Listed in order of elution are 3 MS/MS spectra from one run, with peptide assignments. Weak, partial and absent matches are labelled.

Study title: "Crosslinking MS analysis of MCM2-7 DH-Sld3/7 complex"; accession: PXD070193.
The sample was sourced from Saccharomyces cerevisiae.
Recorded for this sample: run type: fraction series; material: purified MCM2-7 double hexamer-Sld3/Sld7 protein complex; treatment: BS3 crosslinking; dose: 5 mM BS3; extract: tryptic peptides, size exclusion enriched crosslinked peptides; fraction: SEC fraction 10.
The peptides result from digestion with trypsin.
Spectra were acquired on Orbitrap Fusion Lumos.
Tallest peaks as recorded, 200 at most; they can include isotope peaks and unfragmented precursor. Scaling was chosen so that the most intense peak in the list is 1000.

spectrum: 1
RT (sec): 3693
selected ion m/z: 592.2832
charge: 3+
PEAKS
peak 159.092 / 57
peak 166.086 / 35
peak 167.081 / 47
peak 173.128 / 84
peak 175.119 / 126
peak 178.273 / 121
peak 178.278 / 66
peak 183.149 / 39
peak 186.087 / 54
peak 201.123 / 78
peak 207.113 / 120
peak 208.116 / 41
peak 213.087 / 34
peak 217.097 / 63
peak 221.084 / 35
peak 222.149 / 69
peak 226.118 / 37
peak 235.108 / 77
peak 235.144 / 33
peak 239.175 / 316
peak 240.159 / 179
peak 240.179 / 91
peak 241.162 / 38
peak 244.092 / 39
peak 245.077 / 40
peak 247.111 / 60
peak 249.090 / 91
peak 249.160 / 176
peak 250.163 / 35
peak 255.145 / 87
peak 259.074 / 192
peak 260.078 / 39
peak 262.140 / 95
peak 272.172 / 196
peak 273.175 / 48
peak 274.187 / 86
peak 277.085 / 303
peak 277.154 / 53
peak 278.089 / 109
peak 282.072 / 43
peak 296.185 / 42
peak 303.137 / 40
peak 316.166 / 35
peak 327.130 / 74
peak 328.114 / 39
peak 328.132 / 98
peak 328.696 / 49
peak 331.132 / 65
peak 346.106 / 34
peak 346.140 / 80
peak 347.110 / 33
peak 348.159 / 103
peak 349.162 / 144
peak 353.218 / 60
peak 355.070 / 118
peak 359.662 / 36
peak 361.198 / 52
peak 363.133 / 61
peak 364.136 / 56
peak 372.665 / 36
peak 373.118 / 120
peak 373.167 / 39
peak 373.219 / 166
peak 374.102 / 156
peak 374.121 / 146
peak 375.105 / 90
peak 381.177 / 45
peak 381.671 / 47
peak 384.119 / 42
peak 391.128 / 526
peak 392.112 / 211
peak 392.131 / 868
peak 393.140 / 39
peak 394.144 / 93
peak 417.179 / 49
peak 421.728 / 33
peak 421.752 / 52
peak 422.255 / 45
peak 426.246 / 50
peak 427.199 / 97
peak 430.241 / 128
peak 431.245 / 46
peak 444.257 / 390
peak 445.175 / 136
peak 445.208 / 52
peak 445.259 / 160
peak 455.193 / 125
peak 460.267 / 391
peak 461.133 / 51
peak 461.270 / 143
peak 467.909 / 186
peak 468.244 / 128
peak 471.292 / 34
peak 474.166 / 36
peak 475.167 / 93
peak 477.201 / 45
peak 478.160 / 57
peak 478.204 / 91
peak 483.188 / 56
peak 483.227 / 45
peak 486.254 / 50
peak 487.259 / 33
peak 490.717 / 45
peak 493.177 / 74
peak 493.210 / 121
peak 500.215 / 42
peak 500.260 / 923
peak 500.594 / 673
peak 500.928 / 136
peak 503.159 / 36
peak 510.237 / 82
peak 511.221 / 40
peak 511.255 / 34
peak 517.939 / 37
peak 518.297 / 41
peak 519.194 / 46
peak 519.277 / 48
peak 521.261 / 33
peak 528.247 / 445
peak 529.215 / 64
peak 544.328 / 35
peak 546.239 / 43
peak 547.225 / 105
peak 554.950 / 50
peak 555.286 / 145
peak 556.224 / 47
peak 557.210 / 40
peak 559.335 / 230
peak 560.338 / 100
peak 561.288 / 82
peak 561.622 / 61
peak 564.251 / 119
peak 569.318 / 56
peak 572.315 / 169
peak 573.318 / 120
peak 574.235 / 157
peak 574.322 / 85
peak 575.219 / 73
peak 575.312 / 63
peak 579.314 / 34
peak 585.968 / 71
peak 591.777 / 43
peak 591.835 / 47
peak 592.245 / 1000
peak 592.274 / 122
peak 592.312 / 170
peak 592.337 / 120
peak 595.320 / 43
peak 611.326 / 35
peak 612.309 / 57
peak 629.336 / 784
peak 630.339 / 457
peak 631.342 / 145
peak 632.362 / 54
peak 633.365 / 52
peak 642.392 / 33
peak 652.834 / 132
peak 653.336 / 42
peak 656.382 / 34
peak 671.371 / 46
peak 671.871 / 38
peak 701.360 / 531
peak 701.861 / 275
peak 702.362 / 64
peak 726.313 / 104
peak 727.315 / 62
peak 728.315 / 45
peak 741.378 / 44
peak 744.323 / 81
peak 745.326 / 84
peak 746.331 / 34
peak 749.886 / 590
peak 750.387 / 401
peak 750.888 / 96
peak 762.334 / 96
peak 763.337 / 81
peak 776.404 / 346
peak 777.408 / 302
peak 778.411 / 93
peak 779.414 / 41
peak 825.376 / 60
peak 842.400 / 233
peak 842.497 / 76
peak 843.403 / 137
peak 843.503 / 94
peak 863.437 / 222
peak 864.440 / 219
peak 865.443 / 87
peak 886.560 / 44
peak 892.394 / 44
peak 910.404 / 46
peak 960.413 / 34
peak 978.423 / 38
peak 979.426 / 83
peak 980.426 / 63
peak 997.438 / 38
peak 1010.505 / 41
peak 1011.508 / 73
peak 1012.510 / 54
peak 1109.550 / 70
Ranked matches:
#1 REM[Oxidation]DSKFSFGQATPR isolated at M+2 (confidence 90%)
Interpreted peaks:
y1	175.119
b3^2	217.097
y2-NH3	255.145
y2	272.172
y2 M+1	273.175
b6-H2O^2	373.167
y3	373.219
int(EM[Oxidation]D-H2O)	374.102
int(EM[Oxidation]D)	392.112
y4-H2O	426.246
y4	444.257
y4 M+1	445.259
y5-NH3	555.286
y10-NH3^2	561.288
b9-NH3^2	564.251
y5	572.315
y5 M+1	573.318
y5 M+2	574.322
y6-H2O	611.326
y6-NH3	612.309
y6	629.336
y6 M+1	630.339
y6 M+2	631.342
b6-H2O	745.326
b6-H2O M+1	746.331
y7	776.404
y7 M+1	777.408
y7 M+2	778.411
y7 M+3	779.414
y8	863.437
y8 M+1	864.440
y8 M+2	865.443
b7-H2O	892.394
b7	910.404
b8-H2O	979.426
b8-H2O M+1	980.426
b8	997.438
y9	1010.505
y9 M+1	1011.508
y9 M+2	1012.510

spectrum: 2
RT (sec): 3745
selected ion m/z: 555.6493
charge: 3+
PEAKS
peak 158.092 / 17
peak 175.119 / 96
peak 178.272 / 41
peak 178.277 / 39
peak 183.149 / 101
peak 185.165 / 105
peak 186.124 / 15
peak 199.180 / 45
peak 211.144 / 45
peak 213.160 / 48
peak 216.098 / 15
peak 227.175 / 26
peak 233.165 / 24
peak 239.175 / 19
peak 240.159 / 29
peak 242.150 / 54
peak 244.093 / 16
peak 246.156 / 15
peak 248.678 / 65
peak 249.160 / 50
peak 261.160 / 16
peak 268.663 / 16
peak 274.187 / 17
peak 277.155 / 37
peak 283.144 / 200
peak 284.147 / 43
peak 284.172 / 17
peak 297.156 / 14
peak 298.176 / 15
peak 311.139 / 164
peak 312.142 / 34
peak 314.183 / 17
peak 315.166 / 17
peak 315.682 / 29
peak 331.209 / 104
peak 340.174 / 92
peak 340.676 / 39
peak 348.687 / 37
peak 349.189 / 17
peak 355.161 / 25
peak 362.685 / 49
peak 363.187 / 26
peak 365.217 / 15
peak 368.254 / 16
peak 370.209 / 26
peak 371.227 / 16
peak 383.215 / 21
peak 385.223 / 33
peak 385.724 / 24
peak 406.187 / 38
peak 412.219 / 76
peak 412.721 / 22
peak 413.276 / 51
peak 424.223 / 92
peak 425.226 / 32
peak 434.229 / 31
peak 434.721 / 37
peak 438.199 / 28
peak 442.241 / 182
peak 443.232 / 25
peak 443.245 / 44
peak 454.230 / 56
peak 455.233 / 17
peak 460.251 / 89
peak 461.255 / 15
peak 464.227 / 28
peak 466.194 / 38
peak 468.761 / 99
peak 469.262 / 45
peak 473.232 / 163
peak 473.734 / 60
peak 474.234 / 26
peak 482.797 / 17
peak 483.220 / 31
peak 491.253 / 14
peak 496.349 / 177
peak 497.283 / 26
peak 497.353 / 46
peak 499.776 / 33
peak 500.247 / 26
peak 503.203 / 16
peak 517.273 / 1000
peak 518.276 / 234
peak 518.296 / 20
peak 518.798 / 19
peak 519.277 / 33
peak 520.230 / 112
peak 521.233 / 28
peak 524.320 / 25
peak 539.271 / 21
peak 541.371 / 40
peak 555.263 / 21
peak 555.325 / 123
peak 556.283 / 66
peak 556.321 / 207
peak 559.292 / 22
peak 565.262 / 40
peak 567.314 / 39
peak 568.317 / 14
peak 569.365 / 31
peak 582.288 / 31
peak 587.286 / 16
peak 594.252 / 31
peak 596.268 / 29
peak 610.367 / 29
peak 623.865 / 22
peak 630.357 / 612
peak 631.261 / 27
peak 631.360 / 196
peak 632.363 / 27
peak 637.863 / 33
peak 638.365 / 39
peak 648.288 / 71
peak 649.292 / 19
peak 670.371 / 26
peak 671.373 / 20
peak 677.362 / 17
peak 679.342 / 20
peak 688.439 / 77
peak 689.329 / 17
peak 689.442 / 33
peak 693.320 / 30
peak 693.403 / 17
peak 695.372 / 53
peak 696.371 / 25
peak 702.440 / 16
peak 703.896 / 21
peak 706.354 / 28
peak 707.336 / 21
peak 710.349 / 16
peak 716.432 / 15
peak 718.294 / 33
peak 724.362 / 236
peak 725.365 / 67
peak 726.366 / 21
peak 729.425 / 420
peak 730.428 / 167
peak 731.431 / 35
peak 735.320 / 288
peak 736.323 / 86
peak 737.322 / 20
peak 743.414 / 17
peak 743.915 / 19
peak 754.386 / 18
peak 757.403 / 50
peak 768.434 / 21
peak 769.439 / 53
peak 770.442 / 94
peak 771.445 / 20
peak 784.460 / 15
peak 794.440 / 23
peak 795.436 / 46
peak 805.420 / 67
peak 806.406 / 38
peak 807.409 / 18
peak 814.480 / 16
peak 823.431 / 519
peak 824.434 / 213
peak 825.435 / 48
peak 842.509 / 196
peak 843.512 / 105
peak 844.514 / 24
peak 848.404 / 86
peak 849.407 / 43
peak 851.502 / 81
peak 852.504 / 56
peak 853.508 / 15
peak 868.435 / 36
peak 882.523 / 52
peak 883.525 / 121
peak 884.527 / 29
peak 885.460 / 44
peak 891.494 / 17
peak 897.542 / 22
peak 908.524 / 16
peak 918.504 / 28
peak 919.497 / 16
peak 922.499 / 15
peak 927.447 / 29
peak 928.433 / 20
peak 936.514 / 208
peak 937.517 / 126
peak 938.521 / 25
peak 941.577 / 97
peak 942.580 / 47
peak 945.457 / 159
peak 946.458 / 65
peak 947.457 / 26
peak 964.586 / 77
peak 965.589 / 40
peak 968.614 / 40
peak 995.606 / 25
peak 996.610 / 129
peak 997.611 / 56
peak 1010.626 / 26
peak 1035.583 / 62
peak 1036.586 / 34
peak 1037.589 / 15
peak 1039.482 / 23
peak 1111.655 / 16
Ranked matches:
#1 LQQED[Dehydrated]KVIVLGEGVR (confidence 55%)
#2 LQQE[Dehydrated]DKVIVLGEGVR (confidence 35%)
Interpreted peaks (first sequence):
y1-NH3	158.092
y1	175.119
int(VI-CO)	185.165
int(VI)	213.160
b2	242.150
int(GEG)	244.093
y2	274.187
y3-NH3	314.183
y6^2	315.682
y3	331.209
int(ED[Dehydrated]K)	355.161
b6^2	362.685
b6^2 M+1	363.187
y7^2	365.217
b3	370.209
b7^2	412.219
b7^2 M+1	412.721
y4-H2O	442.241
y4-H2O M+1	443.245
int(ED[Dehydrated]KV)	454.230
int(ED[Dehydrated]KV) M+1	455.233
y4	460.251
y4 M+1	461.255
b8^2	468.761
b8^2 M+1	469.262
int(QED[Dehydrated]K)	483.220
y5-NH3	500.247
y5	517.273
y5 M+1	518.276
b9^2	518.296
b9^2 M+1	518.798
y5 M+2	519.277
b5	596.268
y6	630.357
y6 M+1	631.360
y6 M+2	632.363
a6	696.371
b6-H2O	706.354
b6-NH3	707.336
b6	724.362
b6 M+1	725.365
b6 M+2	726.366
y7	729.425
y7 M+1	730.428
y7 M+2	731.431
a7	795.436
b7-H2O	805.420
b7-NH3	806.406
b7-NH3 M+1	807.409
b7	823.431
b7 M+1	824.434
b7 M+2	825.435
y8	842.509
y8 M+1	843.512
y8 M+2	844.514
a8	908.524
b8-H2O	918.504
b8	936.514
b8 M+1	937.517
b8 M+2	938.521
y9	941.577
y9 M+1	942.580
b9	1035.583
b9 M+1	1036.586
b9 M+2	1037.589

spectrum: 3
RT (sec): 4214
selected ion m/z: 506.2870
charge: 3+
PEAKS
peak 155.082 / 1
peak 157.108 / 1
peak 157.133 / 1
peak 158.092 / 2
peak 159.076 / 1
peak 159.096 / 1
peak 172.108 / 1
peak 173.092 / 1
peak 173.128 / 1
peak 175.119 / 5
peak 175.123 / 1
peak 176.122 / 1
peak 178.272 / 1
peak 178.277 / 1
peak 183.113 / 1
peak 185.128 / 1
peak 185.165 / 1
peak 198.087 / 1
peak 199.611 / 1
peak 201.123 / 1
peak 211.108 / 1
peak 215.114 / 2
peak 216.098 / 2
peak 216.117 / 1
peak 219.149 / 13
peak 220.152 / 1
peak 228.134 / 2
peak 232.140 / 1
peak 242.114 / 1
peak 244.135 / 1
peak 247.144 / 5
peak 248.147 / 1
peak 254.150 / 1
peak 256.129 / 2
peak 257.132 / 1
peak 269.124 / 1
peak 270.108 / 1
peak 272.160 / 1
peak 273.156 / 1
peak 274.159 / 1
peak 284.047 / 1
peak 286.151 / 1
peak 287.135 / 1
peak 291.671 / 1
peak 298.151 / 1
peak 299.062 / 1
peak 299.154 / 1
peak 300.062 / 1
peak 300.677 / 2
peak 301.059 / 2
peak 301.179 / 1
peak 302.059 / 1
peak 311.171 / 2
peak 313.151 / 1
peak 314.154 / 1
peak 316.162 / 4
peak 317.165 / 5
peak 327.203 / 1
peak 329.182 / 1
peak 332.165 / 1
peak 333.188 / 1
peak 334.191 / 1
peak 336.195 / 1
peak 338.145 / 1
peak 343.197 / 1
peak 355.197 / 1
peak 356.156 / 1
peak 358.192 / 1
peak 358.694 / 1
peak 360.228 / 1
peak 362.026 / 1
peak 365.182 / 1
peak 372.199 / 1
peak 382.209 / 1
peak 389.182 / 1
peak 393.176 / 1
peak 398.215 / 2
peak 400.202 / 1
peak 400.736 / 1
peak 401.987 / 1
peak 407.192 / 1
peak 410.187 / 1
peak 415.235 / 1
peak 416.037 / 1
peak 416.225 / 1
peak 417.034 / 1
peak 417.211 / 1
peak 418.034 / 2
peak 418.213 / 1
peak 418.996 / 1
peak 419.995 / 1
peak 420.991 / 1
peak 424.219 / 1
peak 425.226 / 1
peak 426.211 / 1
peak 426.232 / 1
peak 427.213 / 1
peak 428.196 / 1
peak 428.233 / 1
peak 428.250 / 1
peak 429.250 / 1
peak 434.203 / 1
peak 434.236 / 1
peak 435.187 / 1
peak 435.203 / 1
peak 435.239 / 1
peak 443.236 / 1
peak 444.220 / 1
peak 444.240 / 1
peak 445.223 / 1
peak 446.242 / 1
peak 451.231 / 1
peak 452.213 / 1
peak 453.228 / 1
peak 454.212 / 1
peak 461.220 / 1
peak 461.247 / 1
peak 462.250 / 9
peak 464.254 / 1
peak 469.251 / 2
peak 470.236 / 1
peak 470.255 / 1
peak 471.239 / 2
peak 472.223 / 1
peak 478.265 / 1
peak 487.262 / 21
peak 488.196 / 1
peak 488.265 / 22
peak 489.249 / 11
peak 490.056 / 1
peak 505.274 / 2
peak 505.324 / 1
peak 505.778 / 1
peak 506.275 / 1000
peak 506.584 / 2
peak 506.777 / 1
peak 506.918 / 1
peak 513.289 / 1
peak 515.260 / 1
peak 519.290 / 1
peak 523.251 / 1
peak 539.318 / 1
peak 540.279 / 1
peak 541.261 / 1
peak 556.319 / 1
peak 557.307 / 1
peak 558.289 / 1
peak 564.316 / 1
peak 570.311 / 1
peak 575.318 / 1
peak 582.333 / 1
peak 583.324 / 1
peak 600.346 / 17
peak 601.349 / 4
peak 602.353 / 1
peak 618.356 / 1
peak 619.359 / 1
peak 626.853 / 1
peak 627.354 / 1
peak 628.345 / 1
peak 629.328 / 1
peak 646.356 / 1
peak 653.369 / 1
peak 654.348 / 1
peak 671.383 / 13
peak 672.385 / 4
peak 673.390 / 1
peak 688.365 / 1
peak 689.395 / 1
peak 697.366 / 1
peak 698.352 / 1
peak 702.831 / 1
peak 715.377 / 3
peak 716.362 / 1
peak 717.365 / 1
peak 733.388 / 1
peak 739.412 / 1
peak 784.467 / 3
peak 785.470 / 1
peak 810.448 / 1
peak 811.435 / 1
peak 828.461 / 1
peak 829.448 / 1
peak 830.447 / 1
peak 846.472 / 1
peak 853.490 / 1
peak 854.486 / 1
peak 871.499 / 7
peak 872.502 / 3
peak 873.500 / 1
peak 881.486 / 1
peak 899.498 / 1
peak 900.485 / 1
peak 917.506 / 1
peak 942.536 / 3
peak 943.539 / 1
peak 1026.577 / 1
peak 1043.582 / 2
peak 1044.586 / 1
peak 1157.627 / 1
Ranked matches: unidentified